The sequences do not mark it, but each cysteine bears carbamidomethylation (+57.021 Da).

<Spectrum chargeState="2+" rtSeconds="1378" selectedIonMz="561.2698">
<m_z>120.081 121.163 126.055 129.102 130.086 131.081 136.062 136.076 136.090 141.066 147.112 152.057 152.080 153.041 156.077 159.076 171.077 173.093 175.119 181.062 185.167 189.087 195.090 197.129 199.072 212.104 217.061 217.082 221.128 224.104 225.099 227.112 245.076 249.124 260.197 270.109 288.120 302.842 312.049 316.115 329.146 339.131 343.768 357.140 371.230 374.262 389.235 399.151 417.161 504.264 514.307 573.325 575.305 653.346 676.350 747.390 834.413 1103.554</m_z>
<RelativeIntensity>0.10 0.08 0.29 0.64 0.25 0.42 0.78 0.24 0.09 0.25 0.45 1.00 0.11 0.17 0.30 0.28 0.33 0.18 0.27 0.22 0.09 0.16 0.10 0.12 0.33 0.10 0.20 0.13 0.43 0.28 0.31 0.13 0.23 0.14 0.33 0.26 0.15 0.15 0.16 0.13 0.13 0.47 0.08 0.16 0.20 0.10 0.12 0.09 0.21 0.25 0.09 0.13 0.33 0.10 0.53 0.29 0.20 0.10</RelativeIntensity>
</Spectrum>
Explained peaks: 147.112 is y1 +K, 260.197 is y2 +L, 389.235 is y3 +E, 504.264 is y4 +D, 575.305 is y5 +A, 676.350 is y6 +T, 747.390 is y7 +A, 834.413 is y8 +S, 217.082 is b2 +ES, 288.120 is b3 +A, 129.102 is y1-H2O, 130.086 is y1-NH3, 371.230 is y3-H2O, 199.072 is b2-H2O, 270.109 is b3-H2O, 357.140 is b4-H2O, 189.087 is a2, 316.115 is internal-ADE, 417.161 is internal-TADE
Candidates:
  ESASATADELK, probability 99%
Molecular formula: C45H76N12O21
Calculated monoisotopic mass: 1120.5248 Da
Precursor error: +0.2 ppm
Backbone bonds with an ion: 9 of 10
Species: Proteus mirabilis
Observed mass: 1120.525 Da

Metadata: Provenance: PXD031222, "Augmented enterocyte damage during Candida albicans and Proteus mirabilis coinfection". Species listed for the study: Candida albicans and Proteus mirabilis HI4320. Digestion protease: trypsin. The experiment used Q Exactive HF as its mass spectrometer.